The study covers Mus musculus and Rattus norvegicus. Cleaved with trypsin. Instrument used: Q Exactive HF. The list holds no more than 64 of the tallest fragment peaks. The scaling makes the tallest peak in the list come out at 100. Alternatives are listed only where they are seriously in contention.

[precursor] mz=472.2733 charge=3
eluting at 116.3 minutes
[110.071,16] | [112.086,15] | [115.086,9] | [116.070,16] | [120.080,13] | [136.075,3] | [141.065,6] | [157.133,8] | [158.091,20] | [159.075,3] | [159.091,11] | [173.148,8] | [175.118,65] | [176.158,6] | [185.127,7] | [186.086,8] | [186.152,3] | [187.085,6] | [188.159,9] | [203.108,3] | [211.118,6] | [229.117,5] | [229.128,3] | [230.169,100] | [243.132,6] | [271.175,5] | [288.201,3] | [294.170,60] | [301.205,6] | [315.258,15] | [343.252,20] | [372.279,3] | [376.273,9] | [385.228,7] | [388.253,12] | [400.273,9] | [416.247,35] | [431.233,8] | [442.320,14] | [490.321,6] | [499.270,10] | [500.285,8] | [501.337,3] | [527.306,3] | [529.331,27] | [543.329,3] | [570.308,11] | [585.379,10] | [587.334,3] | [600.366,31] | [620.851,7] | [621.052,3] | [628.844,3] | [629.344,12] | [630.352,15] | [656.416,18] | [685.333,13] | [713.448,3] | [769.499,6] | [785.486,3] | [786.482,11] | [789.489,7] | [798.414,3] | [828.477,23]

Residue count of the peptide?
It contains 10 residues.

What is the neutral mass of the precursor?
Take the m/z, subtract 1.00728, multiply what remains by 3, and you get 1413.798 Da.

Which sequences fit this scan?
(tmt)-WLAIDANARR
How sure: confident, 99%

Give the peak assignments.
- 175.12: y1
- 587.33: y5
- 294.17: y5²⁺
- 500.29: y9²⁺
- 416.25: b1
- 529.33: b2
- 600.37: b3
- 713.45: b4
- 828.48: b5
- 620.85: b9²⁺
- 158.09: y1-NH3
- 385.23: y3-NH3
- 499.27: y4-NH3
- 570.31: y5-NH3
- 685.33: y6-NH3
- 798.41: y7-NH3
- 388.25: a1
- 501.34: a2
- 157.13: int. LA-CO
- 185.13: int. LA
- 186.09: int. AN
- 229.12: int. ID
- 112.09: imm. R-NH3
- 159.09: imm. W
- 230.17: whole tag

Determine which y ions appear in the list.
y1, y5 and y9.